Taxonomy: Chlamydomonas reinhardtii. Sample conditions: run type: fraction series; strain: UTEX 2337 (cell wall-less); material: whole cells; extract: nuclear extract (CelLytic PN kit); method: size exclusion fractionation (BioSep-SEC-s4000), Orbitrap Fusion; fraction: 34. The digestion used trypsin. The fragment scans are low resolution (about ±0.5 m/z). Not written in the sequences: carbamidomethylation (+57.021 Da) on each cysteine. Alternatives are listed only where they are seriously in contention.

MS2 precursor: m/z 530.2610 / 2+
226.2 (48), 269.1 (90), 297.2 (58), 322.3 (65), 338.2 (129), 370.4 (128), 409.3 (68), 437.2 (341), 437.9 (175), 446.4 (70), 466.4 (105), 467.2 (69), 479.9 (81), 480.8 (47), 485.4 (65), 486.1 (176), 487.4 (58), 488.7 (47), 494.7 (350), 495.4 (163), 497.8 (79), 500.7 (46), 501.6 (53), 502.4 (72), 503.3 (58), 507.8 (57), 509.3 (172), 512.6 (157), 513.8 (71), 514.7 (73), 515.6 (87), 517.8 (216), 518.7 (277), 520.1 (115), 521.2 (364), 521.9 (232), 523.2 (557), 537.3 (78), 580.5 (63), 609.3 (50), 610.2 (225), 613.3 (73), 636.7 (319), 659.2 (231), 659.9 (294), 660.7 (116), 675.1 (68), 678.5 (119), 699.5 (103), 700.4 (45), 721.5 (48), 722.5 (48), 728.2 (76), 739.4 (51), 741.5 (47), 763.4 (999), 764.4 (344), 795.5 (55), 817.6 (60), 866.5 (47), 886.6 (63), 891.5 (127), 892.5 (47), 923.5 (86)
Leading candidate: APQPEAQYR [99%]
PTMs: none
Formula: C46H70N14O15
Theoretical neutral mass: 1058.5145 Da
Precursor error: -6.7 ppm
Protein's organism: Chlamydomonas reinhardtii
Observed mass: 1058.507 Da
Annotation:
269.1,y4^2+ or a3
297.2,b3
338.2,y2
437.2,y7-H2O^2+
466.4,y3
494.7,y8^2+
521.2,prec-H2O^2+
523.2,b5
537.3,y4
763.4,y6
764.4,y6 iso1
891.5,y7
892.5,y7 iso1